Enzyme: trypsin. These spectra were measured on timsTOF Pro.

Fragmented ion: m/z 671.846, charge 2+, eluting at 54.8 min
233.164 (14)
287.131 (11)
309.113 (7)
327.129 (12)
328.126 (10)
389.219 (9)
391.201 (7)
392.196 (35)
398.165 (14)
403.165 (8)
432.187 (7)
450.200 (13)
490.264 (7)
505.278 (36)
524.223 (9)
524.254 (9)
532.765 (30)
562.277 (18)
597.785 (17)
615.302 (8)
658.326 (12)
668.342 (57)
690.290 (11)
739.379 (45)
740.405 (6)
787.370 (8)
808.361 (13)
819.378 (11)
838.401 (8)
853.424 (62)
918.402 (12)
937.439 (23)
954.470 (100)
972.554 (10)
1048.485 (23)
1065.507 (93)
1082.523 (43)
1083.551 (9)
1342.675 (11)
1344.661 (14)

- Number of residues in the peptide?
  11 residues.

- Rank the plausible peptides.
  - LFQTNAYINMK: secure

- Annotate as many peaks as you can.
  [(392.20, "y3"), (505.28, "y4"), (668.34, "y5"), (739.38, "y6"), (853.42, "y7"), (954.47, "y8"), (1082.52, "y9"), (615.30, "y10^2"), (389.22, "b3"), (490.26, "b4"), (838.40, "b7"), (937.44, "y8-NH3"), (1065.51, "y9-NH3"), (532.77, "y9-H2O^2"), (658.33, "b6-NH3"), (233.16, "a2"), (1342.68, "parent"), (450.20, "int TNAY")]

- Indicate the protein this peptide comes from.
  Lymphocyte antigen 97, tandem duplicate 3 (A0A674C273, Salmo trutta), residues 66 to 76.

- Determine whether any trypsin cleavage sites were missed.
  None.

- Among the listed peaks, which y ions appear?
  y3, y4, y5, y6, y7, y8, y9 and y10.